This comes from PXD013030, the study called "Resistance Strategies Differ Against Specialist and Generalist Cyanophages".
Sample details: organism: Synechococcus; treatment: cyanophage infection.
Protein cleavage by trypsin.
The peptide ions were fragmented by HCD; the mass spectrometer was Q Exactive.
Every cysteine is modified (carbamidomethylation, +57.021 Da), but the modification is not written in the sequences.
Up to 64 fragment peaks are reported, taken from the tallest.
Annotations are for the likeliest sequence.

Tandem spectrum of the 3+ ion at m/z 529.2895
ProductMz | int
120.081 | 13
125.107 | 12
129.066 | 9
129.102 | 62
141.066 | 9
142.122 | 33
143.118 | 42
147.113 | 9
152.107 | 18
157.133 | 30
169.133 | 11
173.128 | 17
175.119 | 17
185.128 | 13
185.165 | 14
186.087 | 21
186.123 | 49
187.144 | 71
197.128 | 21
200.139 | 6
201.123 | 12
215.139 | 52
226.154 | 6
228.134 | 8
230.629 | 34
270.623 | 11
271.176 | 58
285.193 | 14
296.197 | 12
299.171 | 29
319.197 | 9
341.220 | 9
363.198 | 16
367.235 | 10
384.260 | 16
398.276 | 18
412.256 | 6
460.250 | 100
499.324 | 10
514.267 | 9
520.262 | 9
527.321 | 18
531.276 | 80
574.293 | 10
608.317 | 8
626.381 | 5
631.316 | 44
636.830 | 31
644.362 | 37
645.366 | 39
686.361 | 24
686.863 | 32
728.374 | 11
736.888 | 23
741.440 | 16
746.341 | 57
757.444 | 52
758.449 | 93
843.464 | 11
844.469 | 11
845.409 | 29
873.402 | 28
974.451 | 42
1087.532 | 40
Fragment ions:
175.119,y1
363.198,y3
460.250,y4
230.629,y4^2
574.293,y5
631.316,y6
746.341,y7
845.409,y8
974.451,y9
1087.532,y10
608.317,y11^2
636.830,y12^2
686.361,y13^2
736.888,y14^2
215.139,b2
499.324,b5
728.374,y14-NH3^2
197.128,b2-H2O
296.197,b3-H2O
187.144,a2
173.128,internal-TV-CO
186.123,internal-GK
201.123,internal-TV
285.193,internal-VGK
398.276,internal-VGKL
686.863,y13^2+i
Top candidate: LTVGKLEVDGNPSTR
Confidence: 99%
Modified residues: none
Formula: C67H116N20O24
Error: -0.3 ppm
Bond coverage: 13 of 14
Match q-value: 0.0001
Order taken from the database: S13-T14